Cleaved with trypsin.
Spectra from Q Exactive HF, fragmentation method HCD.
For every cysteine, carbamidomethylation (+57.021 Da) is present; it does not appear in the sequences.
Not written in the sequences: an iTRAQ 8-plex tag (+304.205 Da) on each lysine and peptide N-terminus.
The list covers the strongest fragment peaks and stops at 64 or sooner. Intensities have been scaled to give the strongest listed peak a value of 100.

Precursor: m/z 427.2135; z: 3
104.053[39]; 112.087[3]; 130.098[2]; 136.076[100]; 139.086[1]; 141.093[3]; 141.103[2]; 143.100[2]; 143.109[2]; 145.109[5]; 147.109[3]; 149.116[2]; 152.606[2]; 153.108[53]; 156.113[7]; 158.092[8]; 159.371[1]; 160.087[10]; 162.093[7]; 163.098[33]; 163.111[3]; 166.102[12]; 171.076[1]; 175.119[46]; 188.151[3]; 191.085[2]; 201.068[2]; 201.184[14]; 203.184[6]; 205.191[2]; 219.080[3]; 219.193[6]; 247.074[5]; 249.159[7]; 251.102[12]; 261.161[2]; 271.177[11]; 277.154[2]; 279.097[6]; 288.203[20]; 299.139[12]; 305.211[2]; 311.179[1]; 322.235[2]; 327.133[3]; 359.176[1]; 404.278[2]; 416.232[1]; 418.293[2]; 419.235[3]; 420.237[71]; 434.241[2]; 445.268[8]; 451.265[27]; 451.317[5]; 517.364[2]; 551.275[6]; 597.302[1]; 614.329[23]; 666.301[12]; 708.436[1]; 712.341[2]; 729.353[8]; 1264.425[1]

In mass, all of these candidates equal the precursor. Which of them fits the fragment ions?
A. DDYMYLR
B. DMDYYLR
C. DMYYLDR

Which one? B, DMDYYLR. Match counts for b and y ions: 4 for A, 8 for B and 4 for C.

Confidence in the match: 99%
Fragment ions:
- 104.053: imm M
- 112.087: imm R-NH3
- 136.076: imm Y
- 158.092: y1-NH3
- 175.119: y1
- 219.080: internal-MD-CO
- 247.074: internal-MD
- 249.159: internal-YL-CO
- 251.102: internal-DY-CO
- 271.177: y2-NH3
- 277.154: internal-YL
- 279.097: internal-DY
- 288.203: y2
- 299.139: internal-YY-CO
- 305.211: intact tag
- 327.133: internal-YY
- 420.237: b1
- 434.241: y3-NH3
- 451.265: y3
- 551.275: b2
- 597.302: y4-NH3
- 614.329: y4
- 666.301: b3
- 712.341: y5-NH3
- 729.353: y5